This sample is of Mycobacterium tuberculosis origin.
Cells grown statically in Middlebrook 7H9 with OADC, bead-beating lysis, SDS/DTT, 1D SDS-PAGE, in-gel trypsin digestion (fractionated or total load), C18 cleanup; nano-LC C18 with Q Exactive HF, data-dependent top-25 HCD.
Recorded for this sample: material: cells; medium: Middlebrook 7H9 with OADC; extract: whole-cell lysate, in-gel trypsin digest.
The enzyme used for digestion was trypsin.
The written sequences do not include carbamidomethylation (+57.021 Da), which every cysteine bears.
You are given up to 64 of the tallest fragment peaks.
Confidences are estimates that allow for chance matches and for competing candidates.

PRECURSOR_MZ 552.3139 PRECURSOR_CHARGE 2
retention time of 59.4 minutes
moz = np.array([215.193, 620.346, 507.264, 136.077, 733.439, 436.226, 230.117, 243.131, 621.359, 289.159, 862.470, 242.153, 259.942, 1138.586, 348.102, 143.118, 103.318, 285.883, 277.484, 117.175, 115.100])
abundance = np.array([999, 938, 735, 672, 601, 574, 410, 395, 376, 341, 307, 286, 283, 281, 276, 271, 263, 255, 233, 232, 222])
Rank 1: AGLELLAFGGR, probability 0.60 or AGIELLAFGGR, probability 0.35
Precursor neutral mass: 1102.613 Da
Assignments for the first candidate:
  620.346 y6
  507.264 y5
  436.226 y4
  243.131 internal-LE
  289.159 y3
  862.470 y8